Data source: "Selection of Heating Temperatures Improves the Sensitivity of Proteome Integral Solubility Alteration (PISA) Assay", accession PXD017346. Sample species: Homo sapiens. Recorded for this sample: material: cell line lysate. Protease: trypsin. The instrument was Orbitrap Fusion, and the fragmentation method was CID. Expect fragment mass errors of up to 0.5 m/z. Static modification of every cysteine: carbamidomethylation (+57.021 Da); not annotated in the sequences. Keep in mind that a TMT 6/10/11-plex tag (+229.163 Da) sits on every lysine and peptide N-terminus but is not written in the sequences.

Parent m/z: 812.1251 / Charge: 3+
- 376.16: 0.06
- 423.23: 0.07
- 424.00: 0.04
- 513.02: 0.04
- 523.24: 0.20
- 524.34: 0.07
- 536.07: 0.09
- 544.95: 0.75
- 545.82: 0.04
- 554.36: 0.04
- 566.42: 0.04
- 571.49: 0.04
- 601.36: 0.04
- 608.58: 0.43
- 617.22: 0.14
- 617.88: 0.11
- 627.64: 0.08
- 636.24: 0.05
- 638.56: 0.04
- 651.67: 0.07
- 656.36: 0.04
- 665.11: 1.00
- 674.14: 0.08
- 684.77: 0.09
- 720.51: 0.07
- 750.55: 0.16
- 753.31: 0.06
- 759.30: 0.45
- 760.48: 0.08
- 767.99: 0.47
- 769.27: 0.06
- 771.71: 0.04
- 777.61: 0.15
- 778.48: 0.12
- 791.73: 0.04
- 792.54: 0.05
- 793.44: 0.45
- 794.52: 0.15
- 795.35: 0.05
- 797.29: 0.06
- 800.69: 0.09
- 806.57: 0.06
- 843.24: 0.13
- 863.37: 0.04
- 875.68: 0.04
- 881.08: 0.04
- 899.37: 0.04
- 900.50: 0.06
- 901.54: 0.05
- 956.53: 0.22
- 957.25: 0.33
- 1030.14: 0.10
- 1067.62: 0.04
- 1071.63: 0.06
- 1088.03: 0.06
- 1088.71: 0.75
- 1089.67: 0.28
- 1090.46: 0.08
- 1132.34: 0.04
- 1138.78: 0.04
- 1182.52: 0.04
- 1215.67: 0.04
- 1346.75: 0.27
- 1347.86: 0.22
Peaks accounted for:
523.24 → y2 +M(+15.99)K
750.55 → y4 +NI
1088.71 → y7 +PQL
544.95 → y7++
601.36 → y8++ +L
793.44 → b5
617.22 → b9++
1346.75 → b10 +L
843.24 → b13++ +PQL
956.53 → b15++ +NI
1030.14 → b16++ +M(+15.99)
1071.63 → y7-NH3
1215.67 → b9-H2O
608.58 → b9-H2O++
665.11 → b10-H2O++
777.61 → b12-H2O++
524.34 → y2 isotope
794.52 → b5 isotope
1089.67 → y7 isotope
1347.86 → b10 isotope
Match: MSFVVPNQTLPQLNIM(+15.99)K
Posterior probability: 99%
Also possible: none close
Modifications: oxidation on M16
Chemical formula: C104[13C]8H186N24[15N]2O29S2
Calculated monoisotopic mass: 2433.3530 Da
Explained intensity: 61%
Bonds covered: 6 of 16
From protein: Inositol polyphosphate 5-phosphatase OCRL (OCRL, Q01968)
Location: 397-413
Organism: Homo sapiens
Observed mass: 2433.353 Da
Order taken from the database: M1-V5, P6-T9, P11-L13, N14-I15